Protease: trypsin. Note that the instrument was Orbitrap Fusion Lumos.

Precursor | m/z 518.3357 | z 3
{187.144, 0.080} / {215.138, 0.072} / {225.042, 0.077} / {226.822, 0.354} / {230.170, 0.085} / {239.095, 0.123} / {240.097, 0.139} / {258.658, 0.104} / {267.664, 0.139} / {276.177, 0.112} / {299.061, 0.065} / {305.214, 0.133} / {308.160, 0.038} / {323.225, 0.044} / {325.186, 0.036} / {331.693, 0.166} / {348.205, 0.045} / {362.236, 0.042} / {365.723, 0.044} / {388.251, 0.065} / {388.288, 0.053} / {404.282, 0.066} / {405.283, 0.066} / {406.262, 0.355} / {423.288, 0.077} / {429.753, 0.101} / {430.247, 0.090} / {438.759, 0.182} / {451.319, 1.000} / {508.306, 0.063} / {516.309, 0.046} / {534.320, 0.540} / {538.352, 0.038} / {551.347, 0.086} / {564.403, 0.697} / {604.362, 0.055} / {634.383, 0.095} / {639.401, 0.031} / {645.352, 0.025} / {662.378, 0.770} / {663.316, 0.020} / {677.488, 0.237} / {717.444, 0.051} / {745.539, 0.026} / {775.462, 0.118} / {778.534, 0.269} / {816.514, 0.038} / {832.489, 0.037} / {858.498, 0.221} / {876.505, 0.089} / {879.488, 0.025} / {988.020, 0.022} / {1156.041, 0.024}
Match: (+304.21)-TQQITLIK(+304.21)
Certainty: 0.99
Formula: C58[13C]14H127N13[15N]4O19
Bond coverage: 7 of 7
Observed mass: 1551.985 Da
Residues whose order the peaks leave open: none
Interpreted peaks: 187.14 int(IT-CO) | 215.14 int(IT) | 305.21 intact tag | 406.26 b1 | 451.32 y1 | 516.31 b2-H2O | 534.32 b2 | 564.40 y2 | 634.38 a3 | 645.35 b3-NH3 | 662.38 b3 | 677.49 y3 | 775.46 b4 | 778.53 y4 | 858.50 b5-H2O | 876.51 b5